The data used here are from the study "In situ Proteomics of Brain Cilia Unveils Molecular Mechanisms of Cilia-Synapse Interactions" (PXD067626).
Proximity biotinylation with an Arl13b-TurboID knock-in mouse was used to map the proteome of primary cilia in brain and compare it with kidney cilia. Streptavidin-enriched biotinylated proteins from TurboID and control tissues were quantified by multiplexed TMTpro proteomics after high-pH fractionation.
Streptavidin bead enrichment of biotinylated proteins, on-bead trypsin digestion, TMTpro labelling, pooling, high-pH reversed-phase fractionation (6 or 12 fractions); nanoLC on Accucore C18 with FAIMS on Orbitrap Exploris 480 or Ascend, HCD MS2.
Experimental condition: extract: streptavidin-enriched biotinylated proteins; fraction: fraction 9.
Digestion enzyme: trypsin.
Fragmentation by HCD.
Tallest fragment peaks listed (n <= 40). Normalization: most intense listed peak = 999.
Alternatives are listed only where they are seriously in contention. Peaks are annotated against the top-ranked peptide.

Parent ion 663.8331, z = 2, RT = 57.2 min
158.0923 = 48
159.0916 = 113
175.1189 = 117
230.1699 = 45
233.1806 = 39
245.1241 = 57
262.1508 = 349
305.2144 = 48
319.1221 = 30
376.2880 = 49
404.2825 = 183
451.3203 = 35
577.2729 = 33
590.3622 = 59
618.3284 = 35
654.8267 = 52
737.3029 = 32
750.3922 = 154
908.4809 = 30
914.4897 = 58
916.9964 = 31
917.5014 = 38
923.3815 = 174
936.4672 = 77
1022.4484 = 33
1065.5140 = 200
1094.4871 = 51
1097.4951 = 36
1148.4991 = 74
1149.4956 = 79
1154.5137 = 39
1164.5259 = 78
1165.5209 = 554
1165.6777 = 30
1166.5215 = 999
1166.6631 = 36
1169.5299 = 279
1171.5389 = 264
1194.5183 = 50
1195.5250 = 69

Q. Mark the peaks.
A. {"262.15": "y2", "1065.51": "b5", "404.28": "b1", "923.38": "y6", "750.39": "b3", "175.12": "y1", "159.09": "imm(W)", "936.47": "b4", "590.36": "b2", "245.12": "y2-NH3", "654.83": "parent-H2O^2", "376.29": "a1", "158.09": "y1-NH3", "305.21": "cleaved tag", "577.27": "y4", "737.30": "y5", "908.48": "a4"}

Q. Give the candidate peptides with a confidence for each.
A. (tmtpro)-VWC(cam)WESR - confident

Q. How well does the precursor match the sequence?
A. That is an error of +0.4 ppm, since the calculated m/z is 663.8328.

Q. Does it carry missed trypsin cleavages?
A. Zero missed sites.